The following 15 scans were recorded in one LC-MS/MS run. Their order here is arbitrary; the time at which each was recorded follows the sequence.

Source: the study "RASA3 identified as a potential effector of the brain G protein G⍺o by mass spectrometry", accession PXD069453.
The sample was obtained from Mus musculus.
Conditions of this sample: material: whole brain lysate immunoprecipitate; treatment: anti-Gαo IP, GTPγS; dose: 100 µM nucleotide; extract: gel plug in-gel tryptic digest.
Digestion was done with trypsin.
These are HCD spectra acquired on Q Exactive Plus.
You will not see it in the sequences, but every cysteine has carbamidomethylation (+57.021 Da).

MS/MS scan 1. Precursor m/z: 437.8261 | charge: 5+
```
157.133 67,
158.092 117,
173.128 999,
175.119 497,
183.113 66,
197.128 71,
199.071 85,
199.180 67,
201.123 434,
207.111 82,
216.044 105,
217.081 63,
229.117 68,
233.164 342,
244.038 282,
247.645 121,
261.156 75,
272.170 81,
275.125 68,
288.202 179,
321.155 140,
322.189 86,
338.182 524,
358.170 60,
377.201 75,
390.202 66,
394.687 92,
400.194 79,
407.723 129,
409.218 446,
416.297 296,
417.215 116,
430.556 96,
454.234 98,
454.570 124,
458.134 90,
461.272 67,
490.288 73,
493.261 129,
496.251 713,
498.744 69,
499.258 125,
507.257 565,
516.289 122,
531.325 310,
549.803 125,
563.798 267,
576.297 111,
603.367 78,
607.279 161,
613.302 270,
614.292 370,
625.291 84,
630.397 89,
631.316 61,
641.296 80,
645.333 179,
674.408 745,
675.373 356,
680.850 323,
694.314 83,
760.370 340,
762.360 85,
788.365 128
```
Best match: KRHEMPPHIYAISESAYR
Estimated confidence: 99%
Assigned peaks: y1-NH3 = 158.092 | y1 = 175.119 | y2-NH3 = 321.155 | y2 = 338.182 | b6 2+ = 390.202 | y3 = 409.218 | b10 3+ = 430.556 | b11 3+ = 454.234 | b11 3+ iso1 = 454.570 | int(IYAI) = 461.272 | y4 = 496.251 | b8-NH3 2+ = 498.744 | b8 2+ = 507.257 | b9 2+ = 563.798 | y5-H2O = 607.279 | y5 = 625.291 | b10 2+ = 645.333 | b11 2+ = 680.850 | y6-H2O = 694.314
RT: 66.7 min

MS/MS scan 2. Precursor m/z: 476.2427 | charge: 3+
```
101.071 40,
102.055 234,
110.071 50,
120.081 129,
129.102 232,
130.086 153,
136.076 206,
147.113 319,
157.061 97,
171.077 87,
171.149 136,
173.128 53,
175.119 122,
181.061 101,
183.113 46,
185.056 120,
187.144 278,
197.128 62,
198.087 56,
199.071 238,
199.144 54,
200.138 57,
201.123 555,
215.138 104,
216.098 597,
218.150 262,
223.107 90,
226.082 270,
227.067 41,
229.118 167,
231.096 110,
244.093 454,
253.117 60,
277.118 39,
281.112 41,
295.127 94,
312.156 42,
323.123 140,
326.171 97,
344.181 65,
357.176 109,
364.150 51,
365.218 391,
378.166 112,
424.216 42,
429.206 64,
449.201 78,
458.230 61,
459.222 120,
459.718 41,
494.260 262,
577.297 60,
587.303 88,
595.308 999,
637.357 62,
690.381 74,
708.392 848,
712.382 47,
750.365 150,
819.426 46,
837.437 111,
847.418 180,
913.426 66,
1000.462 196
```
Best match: DLVVSYYQFHR
Estimated confidence: 99%
Assigned peaks: immonium Q = 101.071 | immonium H = 110.071 | immonium F = 120.081 | immonium Y = 136.076 | y1 = 175.119 | a2 = 201.123 | b2 = 229.118 | y4 = 587.303 | y5 = 750.365 | y6 = 913.426 | y7 = 1000.462
RT: 101.6 min

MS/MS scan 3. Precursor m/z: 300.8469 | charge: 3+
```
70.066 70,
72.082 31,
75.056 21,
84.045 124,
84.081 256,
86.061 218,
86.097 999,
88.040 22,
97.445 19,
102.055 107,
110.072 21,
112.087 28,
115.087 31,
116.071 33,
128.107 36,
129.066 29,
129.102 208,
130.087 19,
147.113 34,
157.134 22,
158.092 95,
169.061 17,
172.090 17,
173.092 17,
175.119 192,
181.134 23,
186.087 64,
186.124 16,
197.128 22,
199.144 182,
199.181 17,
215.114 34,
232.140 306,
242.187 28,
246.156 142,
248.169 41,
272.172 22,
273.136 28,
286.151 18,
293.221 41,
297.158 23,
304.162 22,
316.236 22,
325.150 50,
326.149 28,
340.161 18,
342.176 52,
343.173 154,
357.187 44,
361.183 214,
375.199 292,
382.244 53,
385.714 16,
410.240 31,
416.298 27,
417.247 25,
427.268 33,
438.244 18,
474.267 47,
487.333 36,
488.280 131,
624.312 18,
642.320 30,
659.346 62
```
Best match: LKGQLEGR
Estimated confidence: 99%
Assigned peaks: immonium E-H2O = 84.045 | immonium K-NH3 = 84.081 | immonium L/I = 86.097 | immonium E = 102.055 | immonium R-NH3 = 112.087 | y1-NH3 = 158.092 | y3-H2O 2+ = 172.090 | y1 = 175.119 | int(GQ) = 186.087 | int(KG) = 186.124 | y2-NH3 = 215.114 | y2 = 232.140 | b2 = 242.187 | y3-H2O = 343.173 | y3 = 361.183 | y7-NH3 2+ = 385.714 | b4-NH3 = 410.240 | b4 = 427.268 | y4 = 474.267 | y6-NH3 = 642.320 | y6 = 659.346
RT: 24.8 min

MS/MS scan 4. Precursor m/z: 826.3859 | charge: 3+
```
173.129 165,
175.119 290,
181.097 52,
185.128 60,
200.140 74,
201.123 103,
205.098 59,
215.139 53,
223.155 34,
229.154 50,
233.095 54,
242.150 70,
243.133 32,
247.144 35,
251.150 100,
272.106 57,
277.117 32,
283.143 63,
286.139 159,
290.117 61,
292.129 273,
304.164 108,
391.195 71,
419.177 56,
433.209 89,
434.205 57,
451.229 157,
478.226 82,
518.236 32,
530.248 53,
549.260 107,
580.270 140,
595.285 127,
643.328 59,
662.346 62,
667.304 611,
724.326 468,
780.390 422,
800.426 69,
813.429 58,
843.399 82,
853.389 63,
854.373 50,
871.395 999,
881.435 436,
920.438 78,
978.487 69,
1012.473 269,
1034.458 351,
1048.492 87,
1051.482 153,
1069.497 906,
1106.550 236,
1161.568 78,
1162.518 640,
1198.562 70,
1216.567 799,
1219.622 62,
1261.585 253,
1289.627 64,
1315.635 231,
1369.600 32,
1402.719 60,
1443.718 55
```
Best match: HLSQEEFYQVFGMTISEFER
Estimated confidence: 99%
Assigned peaks: int(LS-CO) = 173.129 | y1 = 175.119 | int(LS) = 201.123 | int(FG) = 205.098 | int(TI) = 215.139 | a2 = 223.155 | int(MT) = 233.095 | int(VF) = 247.144 | b2 = 251.150 | int(GMT-H2O) = 272.106 | int(EF) = 277.117 | int(GMT) = 290.117 | int(YQ) = 292.129 | y2 = 304.164 | int(YQV) = 391.195 | int(MTIS) = 433.209 | y3-NH3 = 434.205 | y3 = 451.229 | y4 = 580.270 | b5 = 595.285 | y5 = 667.304 | b6 = 724.326 | y6 = 780.390 | a7 = 843.399 | b7-H2O = 853.389 | b7-NH3 = 854.373 | b7 = 871.395 | y7 = 881.435 | y8 = 1012.473 | b8 = 1034.458 | y9-H2O = 1051.482 | y9 = 1069.497 | b9 = 1162.518 | y10-H2O = 1198.562 | y10 = 1216.567 | b10 = 1261.585 | y11 = 1315.635
RT: 162.0 min

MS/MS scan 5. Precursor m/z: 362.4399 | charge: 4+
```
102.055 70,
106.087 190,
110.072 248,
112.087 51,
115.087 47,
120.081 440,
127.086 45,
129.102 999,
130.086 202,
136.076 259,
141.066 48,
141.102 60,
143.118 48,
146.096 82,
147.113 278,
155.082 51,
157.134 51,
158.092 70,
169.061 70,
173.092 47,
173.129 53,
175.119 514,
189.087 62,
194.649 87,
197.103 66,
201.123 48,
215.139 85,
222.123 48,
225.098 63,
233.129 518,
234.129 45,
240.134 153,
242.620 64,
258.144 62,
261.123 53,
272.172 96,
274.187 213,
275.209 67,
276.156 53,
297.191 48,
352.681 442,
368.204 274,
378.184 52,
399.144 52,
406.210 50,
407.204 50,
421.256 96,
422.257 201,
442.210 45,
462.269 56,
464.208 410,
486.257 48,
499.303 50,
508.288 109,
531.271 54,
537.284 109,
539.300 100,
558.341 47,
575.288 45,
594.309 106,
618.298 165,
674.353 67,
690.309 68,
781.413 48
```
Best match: GRPGPVAGHSQMPR
Estimated confidence: 99%
Assigned peaks: immonium H = 110.072 | immonium R-NH3 = 112.087 | y1-NH3 = 158.092 | y1 = 175.119 | b2-NH3 = 197.103 | b5 2+ = 233.129 | y2 = 272.172 | b4 = 368.204 | y6 2+ = 378.184 | y8 2+ = 442.210 | y4 = 531.271 | y5 = 618.298
RT: 33.1 min

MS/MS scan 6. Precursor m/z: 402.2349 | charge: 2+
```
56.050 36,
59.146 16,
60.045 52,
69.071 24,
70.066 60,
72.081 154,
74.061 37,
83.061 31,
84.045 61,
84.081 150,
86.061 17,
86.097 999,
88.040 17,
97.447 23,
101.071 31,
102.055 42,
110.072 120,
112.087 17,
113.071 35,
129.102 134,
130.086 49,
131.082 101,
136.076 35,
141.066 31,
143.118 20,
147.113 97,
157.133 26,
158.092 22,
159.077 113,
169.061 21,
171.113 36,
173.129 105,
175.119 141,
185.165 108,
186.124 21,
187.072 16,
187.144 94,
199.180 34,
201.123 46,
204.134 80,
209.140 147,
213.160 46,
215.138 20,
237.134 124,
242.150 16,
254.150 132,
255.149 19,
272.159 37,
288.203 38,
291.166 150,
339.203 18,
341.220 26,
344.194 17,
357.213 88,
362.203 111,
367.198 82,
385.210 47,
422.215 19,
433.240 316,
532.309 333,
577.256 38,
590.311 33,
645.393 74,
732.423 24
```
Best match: ASIVAASGK
Estimated confidence: 99%
Assigned peaks: immonium S = 60.045 | immonium V = 72.081 | immonium K-NH3 = 84.081 | immonium L/I = 86.097 | y1-H2O = 129.102 | y1-NH3 = 130.086 | a2 = 131.082 | b2-H2O = 141.066 | int(VA-CO) = 143.118 | y1 = 147.113 | b2 = 159.077 | int(VA) = 171.113 | int(SI-CO) = 173.129 | int(IV-CO) = 185.165 | y2-H2O = 186.124 | int(SI) = 201.123 | y2 = 204.134 | int(IV) = 213.160 | int(VAA) = 242.150 | b3-H2O = 254.150 | b3 = 272.159 | y3 = 291.166 | y4-H2O = 344.194 | y4 = 362.203 | y5 = 433.240 | y6 = 532.309 | y7 = 645.393 | y8 = 732.423
RT: 31.0 min

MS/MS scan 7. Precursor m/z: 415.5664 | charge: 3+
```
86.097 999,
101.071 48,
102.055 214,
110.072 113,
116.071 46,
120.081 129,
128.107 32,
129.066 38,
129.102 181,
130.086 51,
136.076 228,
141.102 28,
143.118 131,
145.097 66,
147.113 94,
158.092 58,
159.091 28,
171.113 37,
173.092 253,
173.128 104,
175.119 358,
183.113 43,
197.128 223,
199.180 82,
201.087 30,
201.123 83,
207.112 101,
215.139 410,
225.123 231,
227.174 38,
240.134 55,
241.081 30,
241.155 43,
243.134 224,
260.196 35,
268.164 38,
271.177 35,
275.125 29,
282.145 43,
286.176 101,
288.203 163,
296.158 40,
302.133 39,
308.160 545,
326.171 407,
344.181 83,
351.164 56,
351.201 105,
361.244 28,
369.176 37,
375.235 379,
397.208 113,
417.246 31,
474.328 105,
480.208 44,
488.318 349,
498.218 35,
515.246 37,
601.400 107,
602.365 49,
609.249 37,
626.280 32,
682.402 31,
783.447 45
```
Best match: EKEEQLLSLR
Estimated confidence: 99%
Assigned peaks: immonium L/I = 86.097 | immonium Q = 101.071 | a1 = 102.055 | y1-NH3 = 158.092 | y1 = 175.119 | b2-H2O = 240.134 | y2-NH3 = 271.177 | y2 = 288.203 | b3-H2O = 369.176 | y3 = 375.235 | y4 = 488.318 | b4-H2O = 498.218 | int(KEEQ) = 515.246 | y5 = 601.400 | b5-H2O = 626.280
RT: 75.6 min

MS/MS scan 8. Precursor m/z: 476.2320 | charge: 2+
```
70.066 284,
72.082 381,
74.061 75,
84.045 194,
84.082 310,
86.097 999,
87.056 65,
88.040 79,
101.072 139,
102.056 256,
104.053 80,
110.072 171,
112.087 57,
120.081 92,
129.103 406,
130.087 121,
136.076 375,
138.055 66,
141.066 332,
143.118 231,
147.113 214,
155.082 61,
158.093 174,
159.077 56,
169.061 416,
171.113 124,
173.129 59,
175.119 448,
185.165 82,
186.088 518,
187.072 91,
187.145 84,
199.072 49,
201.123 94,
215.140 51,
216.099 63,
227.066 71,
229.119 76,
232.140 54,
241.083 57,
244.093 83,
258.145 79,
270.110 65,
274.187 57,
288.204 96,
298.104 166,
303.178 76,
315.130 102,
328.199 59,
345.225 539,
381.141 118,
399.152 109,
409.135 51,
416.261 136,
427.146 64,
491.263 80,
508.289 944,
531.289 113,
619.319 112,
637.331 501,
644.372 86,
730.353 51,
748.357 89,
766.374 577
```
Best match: ANEEYGLR
Estimated confidence: 99%
Assigned peaks: immonium E-H2O = 84.045 | immonium L/I = 86.097 | immonium N = 87.056 | immonium E = 102.056 | immonium R-NH3 = 112.087 | immonium Y = 136.076 | int(GL-CO) = 143.118 | a2 = 158.093 | b2-NH3 = 169.061 | int(GL) = 171.113 | y1 = 175.119 | b2 = 186.088 | int(NE-CO) = 216.099 | int(NE) = 244.093 | y2 = 288.204 | b3-NH3 = 298.104 | b3 = 315.130 | y3-NH3 = 328.199 | y3 = 345.225 | b4-NH3 = 427.146 | y4-NH3 = 491.263 | y4 = 508.289 | y5-H2O = 619.319 | y5 = 637.331 | y6-H2O = 748.357 | y6 = 766.374
RT: 43.2 min

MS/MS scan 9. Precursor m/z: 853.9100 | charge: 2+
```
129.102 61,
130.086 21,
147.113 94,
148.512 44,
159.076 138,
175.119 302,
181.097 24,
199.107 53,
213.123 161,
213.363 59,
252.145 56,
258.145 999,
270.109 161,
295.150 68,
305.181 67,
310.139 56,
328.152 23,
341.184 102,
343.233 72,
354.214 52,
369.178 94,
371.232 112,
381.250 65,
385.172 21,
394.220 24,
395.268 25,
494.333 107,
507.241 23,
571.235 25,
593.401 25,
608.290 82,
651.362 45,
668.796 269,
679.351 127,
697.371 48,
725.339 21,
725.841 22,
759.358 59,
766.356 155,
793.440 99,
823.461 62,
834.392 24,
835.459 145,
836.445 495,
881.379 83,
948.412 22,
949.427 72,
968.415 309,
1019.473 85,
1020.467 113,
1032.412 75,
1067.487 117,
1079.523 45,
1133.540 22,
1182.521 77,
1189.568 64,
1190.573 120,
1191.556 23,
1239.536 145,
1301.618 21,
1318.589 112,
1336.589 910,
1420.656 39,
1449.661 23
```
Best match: TGVLPGDVSDSATSDSAK
Estimated confidence: 99%
Assigned peaks: y1-H2O = 129.102 | y1-NH3 = 130.086 | y1 = 147.113 | b2 = 159.076 | b3 = 258.145 | int(PGD) = 270.109 | y3 = 305.181 | a4 = 343.233 | int(PGDV) = 369.178 | b4 = 371.232 | y5 = 507.241 | int(PGDVSD) = 571.235 | y6 = 608.290 | y14 2+ = 668.796 | y15 2+ = 725.339 | y15 2+ iso1 = 725.841 | y8 = 766.356 | y9 = 881.379 | y10 = 968.415 | y11 = 1067.487 | y12 = 1182.521 | y13 = 1239.536 | y14-H2O = 1318.589 | y14 = 1336.589 | y15 = 1449.661
RT: 69.0 min

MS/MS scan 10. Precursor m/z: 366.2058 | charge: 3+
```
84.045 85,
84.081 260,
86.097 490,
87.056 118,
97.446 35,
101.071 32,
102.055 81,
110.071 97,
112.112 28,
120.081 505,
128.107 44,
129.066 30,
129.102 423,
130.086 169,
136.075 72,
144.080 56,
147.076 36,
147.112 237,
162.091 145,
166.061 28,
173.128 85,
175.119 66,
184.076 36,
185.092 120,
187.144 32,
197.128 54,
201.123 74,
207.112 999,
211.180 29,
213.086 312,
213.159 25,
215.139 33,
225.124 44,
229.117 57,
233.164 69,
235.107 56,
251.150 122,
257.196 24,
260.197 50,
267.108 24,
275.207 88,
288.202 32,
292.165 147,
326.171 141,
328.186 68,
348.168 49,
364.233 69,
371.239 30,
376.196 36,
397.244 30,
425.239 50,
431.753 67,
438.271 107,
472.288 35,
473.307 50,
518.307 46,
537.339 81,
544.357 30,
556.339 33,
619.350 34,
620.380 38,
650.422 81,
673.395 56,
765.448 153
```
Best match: SFPDIVYKK
Estimated confidence: 99%
Assigned peaks: immonium K-NH3 = 84.081 | immonium L/I = 86.097 | immonium F = 120.081 | y1-H2O = 129.102 | y1-NH3 = 130.086 | immonium Y = 136.075 | y1 = 147.112 | int(PD-CO) = 185.092 | int(DI-CO) = 201.123 | a2 = 207.112 | int(PD) = 213.086 | int(IV) = 213.159 | int(DI) = 229.117 | b2 = 235.107 | y2-H2O = 257.196 | y2 = 275.207 | int(YK) = 292.165 | int(PDI) = 326.171 | int(DIV) = 328.186 | int(PDIV) = 425.239 | y7 2+ = 431.753 | y3 = 438.271 | y4 = 537.339 | y5 = 650.422 | y6 = 765.448
RT: 79.9 min

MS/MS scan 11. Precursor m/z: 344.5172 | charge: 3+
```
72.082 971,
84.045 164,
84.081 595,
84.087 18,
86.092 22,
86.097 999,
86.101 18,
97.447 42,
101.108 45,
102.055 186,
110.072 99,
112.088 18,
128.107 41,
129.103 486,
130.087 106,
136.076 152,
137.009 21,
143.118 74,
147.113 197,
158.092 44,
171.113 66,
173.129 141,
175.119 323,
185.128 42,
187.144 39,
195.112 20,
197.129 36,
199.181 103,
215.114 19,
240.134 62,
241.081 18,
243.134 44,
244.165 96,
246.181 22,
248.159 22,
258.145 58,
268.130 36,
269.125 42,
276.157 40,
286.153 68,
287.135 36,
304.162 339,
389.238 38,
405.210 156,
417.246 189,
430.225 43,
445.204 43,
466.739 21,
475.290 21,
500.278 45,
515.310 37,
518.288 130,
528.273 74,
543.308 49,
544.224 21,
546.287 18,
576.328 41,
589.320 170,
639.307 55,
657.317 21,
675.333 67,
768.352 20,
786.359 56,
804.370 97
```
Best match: VKEEEIER
Estimated confidence: 99%
Assigned peaks: immonium V = 72.082 | immonium E-H2O = 84.045 | immonium K-NH3 = 84.081 | immonium L/I = 86.097 | immonium K = 101.108 | immonium E = 102.055 | immonium R-NH3 = 112.088 | y1-NH3 = 158.092 | y1 = 175.119 | int(KE-H2O) = 240.134 | int(EI) = 243.134 | int(KE) = 258.145 | y2-H2O = 286.153 | y2-NH3 = 287.135 | y2 = 304.162 | y3 = 417.246 | y7 2+ = 466.739 | y4-H2O = 528.273 | y4 = 546.287 | y5-H2O = 657.317 | y5 = 675.333 | y6-H2O = 786.359 | y6 = 804.370
RT: 27.2 min

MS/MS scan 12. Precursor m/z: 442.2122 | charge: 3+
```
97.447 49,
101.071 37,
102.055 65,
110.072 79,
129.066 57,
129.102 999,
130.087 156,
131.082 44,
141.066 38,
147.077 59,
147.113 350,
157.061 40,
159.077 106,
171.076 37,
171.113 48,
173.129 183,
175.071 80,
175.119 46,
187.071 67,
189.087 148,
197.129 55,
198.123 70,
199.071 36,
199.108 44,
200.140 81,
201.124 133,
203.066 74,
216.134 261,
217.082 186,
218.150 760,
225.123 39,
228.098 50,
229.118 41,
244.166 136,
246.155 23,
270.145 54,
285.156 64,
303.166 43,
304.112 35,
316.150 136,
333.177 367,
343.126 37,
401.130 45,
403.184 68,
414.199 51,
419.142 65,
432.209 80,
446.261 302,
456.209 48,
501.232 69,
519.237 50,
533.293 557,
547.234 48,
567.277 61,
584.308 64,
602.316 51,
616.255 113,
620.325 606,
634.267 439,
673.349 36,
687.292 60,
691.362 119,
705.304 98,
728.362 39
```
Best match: SKSESDASSLDAK
Estimated confidence: 99%
Assigned peaks: immonium E = 102.055 | y1-H2O = 129.102 | y1-NH3 = 130.087 | int(AS-CO) = 131.082 | int(AS-H2O) = 141.066 | int(SS-CO) = 147.077 | y1 = 147.113 | int(SS-H2O) = 157.061 | int(AS) = 159.077 | int(SS) = 175.071 | int(DA) = 187.071 | int(SE-CO) = 189.087 | b2-H2O = 198.123 | int(SE-H2O) = 199.071 | b2-NH3 = 199.108 | y2-H2O = 200.140 | y2-NH3 = 201.124 | int(SD) = 203.066 | b2 = 216.134 | int(SE) = 217.082 | y2 = 218.150 | int(LD) = 229.118 | b3-H2O = 285.156 | b3 = 303.166 | int(SES) = 304.112 | y3-NH3 = 316.150 | y3 = 333.177 | int(SSLD) = 403.184 | b4-H2O = 414.199 | int(SESD) = 419.142 | b4 = 432.209 | y4 = 446.261 | b5-H2O = 501.232 | b5 = 519.237 | y5 = 533.293 | y6-H2O = 602.316 | b6-H2O = 616.255 | y6 = 620.325 | b6 = 634.267 | y7-H2O = 673.349 | b7-H2O = 687.292 | y7 = 691.362 | b7 = 705.304
RT: 24.0 min

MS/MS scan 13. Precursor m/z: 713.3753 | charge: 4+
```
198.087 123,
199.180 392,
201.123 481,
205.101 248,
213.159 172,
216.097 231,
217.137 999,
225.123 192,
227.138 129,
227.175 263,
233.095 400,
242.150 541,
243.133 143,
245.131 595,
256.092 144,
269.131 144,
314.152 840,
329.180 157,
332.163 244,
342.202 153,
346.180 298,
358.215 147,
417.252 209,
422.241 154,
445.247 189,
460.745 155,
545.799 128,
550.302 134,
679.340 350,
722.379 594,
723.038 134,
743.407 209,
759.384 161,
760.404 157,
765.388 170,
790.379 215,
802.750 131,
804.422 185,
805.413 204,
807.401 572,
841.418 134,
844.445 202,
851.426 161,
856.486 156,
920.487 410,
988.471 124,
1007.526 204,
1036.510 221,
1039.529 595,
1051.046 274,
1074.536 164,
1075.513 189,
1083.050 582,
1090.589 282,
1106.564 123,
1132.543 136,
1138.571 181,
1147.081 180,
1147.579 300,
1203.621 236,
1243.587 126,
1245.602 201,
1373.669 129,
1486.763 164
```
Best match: VTMILQSPSFREELEGLIQEQM[+15.9949]KK
Estimated confidence: 99%
Assigned peaks: int(QS-H2O) = 198.087 | int(IL-CO) = 199.180 | b2 = 201.123 | int(TM-CO) = 205.101 | int(QS) = 216.097 | int(MI-CO) = 217.137 | int(EL-H2O) = 225.123 | int(IL) = 227.175 | int(TM) = 233.095 | int(LQ) = 242.150 | int(EL) = 243.133 | int(MI) = 245.131 | b3-H2O = 314.152 | int(LQS) = 329.180 | b3 = 332.163 | int(TMI) = 346.180 | int(MIL) = 358.215 | a4 = 417.252 | y3 = 422.241 | b4 = 445.247 | y7 2+ = 460.745 | y9 2+ = 545.799 | y4 = 550.302 | y5 = 679.340 | y6-CH4SO = 743.407 | y6-NH3 = 790.379 | y20 3+ = 802.750 | y6 = 807.401 | y7-CH4SO = 856.486 | y7 = 920.487 | y17-CH4SO 2+ = 1007.526 | y17 2+ = 1039.529 | y18-CH4SO 2+ = 1051.046 | y18-NH3 2+ = 1074.536 | y18 2+ = 1083.050 | y9 = 1090.589 | y19-NH3 2+ = 1138.571 | y19 2+ = 1147.081 | y19 2+ iso1 = 1147.579 | y20 2+ = 1203.621
RT: 153.5 min

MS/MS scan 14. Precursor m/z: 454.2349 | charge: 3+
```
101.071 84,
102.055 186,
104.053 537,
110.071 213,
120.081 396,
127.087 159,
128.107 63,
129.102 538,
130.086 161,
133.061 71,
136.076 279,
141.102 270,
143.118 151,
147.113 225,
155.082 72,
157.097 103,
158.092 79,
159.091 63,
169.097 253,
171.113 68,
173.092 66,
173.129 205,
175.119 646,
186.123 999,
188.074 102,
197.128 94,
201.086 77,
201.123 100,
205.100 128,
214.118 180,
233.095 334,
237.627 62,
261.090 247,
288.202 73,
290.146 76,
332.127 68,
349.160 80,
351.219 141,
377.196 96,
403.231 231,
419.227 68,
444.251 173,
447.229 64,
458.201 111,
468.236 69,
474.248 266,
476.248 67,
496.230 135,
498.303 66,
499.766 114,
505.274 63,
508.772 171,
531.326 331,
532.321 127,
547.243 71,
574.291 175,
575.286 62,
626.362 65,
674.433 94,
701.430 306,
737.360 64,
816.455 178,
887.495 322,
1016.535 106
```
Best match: NVMEADGIKLDR
Estimated confidence: 99%
Assigned peaks: immonium E = 102.055 | immonium M = 104.053 | int(GI-CO) = 143.118 | y1-NH3 = 158.092 | int(GI) = 171.113 | int(EA-CO) = 173.092 | y1 = 175.119 | a2 = 186.123 | int(EA) = 201.086 | b2 = 214.118 | int(ME-CO) = 233.095 | int(ME) = 261.090 | y2 = 290.146 | int(MEA) = 332.127 | y6 2+ = 351.219 | y3 = 403.231 | y8 2+ = 444.251 | y9-H2O 2+ = 499.766 | y9 2+ = 508.772 | y4 = 531.326 | y10 2+ = 574.291 | y6 = 701.430 | y7 = 816.455 | y8 = 887.495 | y9 = 1016.535
RT: 77.2 min

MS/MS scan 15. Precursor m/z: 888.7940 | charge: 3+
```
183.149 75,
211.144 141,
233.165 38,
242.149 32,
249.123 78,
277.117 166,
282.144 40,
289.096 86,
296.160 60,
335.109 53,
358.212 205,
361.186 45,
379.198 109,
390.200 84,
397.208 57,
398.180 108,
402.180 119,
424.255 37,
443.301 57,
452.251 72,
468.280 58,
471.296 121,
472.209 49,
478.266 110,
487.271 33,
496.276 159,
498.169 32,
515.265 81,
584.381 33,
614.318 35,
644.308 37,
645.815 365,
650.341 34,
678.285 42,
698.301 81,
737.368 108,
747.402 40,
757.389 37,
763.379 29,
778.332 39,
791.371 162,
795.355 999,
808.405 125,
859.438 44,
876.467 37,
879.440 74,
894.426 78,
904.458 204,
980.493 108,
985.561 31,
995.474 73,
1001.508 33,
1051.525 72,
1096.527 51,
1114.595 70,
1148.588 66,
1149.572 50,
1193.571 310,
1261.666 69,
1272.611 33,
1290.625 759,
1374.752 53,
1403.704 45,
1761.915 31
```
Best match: FELCQLLPLFLPPTTVPPECHR
Estimated confidence: 99%
Assigned peaks: int(LP-CO) = 183.149 | int(LP) = 211.144 | int(QL) = 242.149 | a2 = 249.123 | b2 = 277.117 | int(CQ) = 289.096 | int(PPT) = 296.160 | int(PLF) = 358.212 | b3 = 390.200 | int(PPTT) = 397.208 | y6 2+ = 398.180 | int(LCQ) = 402.180 | int(LPLF) = 471.296 | y3 = 472.209 | int(PPTTV) = 496.276 | int(LCQL) = 515.265 | y11 2+ = 645.815 | b5 = 678.285 | y5 = 698.301 | a6 = 763.379 | y6-NH3 = 778.332 | b6 = 791.371 | y6 = 795.355 | a7 = 876.467 | y7 = 894.426 | b7 = 904.458 | y8 = 995.474 | b8 = 1001.508 | y9 = 1096.527 | b9 = 1114.595 | y10 = 1193.571 | b10 = 1261.666 | y11-H2O = 1272.611 | y11 = 1290.625 | b11 = 1374.752 | y12 = 1403.704
RT: 168.5 min